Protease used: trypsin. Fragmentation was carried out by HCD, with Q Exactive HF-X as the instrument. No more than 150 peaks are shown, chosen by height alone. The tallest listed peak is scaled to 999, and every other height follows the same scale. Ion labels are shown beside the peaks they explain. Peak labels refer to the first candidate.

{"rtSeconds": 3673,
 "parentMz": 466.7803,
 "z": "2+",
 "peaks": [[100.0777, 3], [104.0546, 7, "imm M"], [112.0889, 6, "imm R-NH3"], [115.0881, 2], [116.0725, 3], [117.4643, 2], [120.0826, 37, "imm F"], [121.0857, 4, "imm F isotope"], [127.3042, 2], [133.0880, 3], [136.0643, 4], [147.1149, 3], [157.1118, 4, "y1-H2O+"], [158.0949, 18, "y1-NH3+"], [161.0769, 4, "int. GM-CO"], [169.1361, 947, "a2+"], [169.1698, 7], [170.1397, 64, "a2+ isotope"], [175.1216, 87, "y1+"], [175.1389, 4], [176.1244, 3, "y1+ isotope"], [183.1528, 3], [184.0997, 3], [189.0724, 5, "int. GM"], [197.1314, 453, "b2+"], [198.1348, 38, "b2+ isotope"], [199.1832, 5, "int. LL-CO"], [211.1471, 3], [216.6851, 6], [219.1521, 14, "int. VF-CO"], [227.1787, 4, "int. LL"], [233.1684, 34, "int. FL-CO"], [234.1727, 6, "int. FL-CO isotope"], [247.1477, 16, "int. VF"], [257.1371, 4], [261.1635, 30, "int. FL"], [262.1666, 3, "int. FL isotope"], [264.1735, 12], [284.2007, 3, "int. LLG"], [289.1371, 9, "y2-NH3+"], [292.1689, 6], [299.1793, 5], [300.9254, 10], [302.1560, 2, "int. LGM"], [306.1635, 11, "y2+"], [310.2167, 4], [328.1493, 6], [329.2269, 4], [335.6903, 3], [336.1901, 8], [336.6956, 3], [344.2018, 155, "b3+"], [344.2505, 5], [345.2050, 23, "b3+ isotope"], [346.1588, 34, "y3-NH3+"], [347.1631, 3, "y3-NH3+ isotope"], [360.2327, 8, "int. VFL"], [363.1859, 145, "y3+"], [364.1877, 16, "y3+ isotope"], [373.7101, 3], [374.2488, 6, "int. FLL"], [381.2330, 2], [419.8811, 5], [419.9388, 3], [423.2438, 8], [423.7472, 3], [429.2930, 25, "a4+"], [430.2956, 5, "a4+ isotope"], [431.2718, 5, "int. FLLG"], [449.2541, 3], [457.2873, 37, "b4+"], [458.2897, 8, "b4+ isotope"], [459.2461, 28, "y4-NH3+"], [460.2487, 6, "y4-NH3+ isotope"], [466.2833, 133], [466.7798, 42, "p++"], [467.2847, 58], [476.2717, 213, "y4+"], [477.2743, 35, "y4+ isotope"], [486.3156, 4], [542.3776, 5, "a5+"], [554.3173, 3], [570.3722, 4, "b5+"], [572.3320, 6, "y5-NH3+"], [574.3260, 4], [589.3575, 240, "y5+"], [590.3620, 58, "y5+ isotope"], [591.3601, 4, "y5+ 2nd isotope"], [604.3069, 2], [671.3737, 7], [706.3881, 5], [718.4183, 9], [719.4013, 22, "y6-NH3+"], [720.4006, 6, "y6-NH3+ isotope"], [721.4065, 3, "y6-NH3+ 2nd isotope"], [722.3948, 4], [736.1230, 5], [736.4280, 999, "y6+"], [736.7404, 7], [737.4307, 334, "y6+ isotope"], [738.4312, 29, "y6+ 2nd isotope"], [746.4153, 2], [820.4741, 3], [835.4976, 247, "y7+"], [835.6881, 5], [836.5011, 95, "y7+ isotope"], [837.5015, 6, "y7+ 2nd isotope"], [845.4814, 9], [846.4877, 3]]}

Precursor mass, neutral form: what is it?
931.546 Da [(m/z − 1.00728) × 2].

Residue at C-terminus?
Residue: arginine (R).

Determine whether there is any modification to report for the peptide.
No modifications to list.

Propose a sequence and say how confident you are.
{"PVFLLGMR": 0.99}